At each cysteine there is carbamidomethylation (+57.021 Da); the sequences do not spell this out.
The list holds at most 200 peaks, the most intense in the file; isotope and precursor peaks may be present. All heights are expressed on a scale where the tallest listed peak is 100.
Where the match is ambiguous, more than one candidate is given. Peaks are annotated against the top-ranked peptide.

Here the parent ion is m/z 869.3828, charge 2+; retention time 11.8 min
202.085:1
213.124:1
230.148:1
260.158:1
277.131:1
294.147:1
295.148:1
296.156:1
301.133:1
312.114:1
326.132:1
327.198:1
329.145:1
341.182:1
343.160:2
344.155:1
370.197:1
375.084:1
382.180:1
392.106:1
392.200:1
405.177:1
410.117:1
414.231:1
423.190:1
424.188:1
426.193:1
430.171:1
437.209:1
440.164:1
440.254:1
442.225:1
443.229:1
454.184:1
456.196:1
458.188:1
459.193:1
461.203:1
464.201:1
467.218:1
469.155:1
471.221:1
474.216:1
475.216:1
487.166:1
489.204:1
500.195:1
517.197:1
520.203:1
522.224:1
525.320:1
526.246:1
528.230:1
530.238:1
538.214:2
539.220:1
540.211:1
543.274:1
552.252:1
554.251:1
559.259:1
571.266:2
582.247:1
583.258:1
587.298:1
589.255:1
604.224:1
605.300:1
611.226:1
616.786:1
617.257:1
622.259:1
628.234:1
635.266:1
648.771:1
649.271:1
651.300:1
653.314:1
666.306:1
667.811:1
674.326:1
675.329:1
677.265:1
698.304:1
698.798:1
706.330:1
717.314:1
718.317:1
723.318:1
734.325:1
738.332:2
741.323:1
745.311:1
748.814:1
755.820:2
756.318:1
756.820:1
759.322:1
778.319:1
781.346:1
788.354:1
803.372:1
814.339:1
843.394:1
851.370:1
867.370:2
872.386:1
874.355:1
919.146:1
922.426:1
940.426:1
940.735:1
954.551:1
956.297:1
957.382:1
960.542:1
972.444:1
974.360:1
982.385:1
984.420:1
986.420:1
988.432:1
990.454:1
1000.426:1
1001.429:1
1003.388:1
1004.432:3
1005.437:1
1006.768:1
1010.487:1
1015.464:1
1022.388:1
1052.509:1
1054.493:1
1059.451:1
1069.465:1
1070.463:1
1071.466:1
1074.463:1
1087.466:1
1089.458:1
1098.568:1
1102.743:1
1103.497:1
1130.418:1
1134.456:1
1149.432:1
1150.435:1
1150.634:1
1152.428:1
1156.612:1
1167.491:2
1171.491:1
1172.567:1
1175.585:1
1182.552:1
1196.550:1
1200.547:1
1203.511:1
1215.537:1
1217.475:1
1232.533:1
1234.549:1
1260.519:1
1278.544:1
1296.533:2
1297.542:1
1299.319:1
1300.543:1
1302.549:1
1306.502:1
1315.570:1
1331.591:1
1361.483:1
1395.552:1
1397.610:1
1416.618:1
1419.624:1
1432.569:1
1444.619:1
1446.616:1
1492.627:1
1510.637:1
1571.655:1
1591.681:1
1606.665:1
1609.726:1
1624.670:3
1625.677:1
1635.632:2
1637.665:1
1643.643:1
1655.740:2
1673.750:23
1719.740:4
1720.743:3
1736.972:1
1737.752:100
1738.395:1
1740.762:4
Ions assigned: 294.147 y2 +M[Oxidation]K, 423.190 y3 +E, 538.214 y4 +D, 651.300 y5 +I, 738.332 y6 +S, 867.370 y7 +E, 1004.432 y8 +H, 1167.491 y9 +Y, 1296.533 y10 +E, 648.771 y10^2+, 698.304 y11^2+ +V, 1510.637 y12 +D, 755.820 y12^2+, 1624.670 y13 +N, 343.160 b3 +LND, 442.225 b4 +V, 571.266 b5 +E, 734.325 b6 +Y, 1000.426 b8 +HE, 1087.466 b9 +S, 1200.547 b10 +I, 1315.570 b11 +D, 1444.619 b12 +E, 230.148 y2-64, 405.177 y3-18, 474.216 y4-64, 520.203 y4-18, 587.298 y5-64, 803.372 y7-64, 940.426 y8-64, 986.420 y8-18, 1103.497 y9-64, 1232.533 y10-64, 666.306 y11-64^2+, 1492.627 y12-18, 1606.665 y13-18, 326.132 b3-17, 717.314 b6-17, 1069.465 b9-18, 414.231 a4, 543.274 a5, 1416.618 a12, 1737.752 precursor, 295.148 y2 iso1, 443.229 b4 iso1, 475.216 y4-64 iso1, 539.220 y4 iso1, 718.317 b6-17 iso1, 756.318 y12^2+ iso1, 756.820 y12^2+ iso2, 1001.429 b8 iso1, 1005.437 y8 iso1, 1297.542 y10 iso1, 1625.677 y13 iso1
Candidate: LNDVEYHESIDEM[Oxidation]K
ID confidence: high
Modifications: oxidation on M13 | Calculated monoisotopic mass: 1736.7563 Da | Precursor mass error: -3.0 ppm | Share of listed intensity explained: 69% | Backbone bonds with an ion: 12 of 13 | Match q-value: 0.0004 | Order taken from the database: M13-K14

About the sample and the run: The proteins had been digested by trypsin. MS used: timsTOF Pro.